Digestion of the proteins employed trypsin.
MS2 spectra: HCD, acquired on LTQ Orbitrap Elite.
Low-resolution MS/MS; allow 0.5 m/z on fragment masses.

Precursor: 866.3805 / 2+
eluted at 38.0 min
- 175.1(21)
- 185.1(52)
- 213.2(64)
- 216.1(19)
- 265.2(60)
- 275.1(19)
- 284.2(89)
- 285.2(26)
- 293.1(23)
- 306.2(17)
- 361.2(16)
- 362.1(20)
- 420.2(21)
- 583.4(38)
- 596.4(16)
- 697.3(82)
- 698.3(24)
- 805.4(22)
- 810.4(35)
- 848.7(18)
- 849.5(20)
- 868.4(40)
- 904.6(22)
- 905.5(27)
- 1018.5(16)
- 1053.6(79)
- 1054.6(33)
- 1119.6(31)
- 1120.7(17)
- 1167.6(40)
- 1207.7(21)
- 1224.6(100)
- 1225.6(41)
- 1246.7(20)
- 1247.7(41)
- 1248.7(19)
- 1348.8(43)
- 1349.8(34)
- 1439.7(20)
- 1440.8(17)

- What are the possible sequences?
  EYSQGNWGINYNMR, 0.99

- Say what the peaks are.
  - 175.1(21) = y1
- 185.1(52) = unknown
- 213.2(64) = unknown
- 216.1(19) = unknown
- 265.2(60) = a2
- 275.1(19) = b2-H2O
- 284.2(89) = unknown
- 285.2(26) = unknown
- 293.1(23) = b2
- 306.2(17) = y2
- 361.2(16) = unknown
- 362.1(20) = b3-H2O
- 420.2(21) = y3
- 583.4(38) = y4
- 596.4(16) = unknown
- 697.3(82) = y5
- 698.3(24) = y5 isotope
- 805.4(22) = unknown
- 810.4(35) = y6
- 848.7(18) = unknown
- 849.5(20) = unknown
- 868.4(40) = unknown
- 904.6(22) = unknown
- 905.5(27) = b8-NH3
- 1018.5(16) = b9-NH3
- 1053.6(79) = y8
- 1054.6(33) = y8 isotope
- 1119.6(31) = unknown
- 1120.7(17) = unknown
- 1167.6(40) = y9
- 1207.7(21) = unknown
- 1224.6(100) = y10
- 1225.6(41) = y10 isotope
- 1246.7(20) = unknown
- 1247.7(41) = unknown
- 1248.7(19) = unknown
- 1348.8(43) = unknown
- 1349.8(34) = unknown
- 1439.7(20) = y12
- 1440.8(17) = y12 isotope

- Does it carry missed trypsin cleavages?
  No missed sites.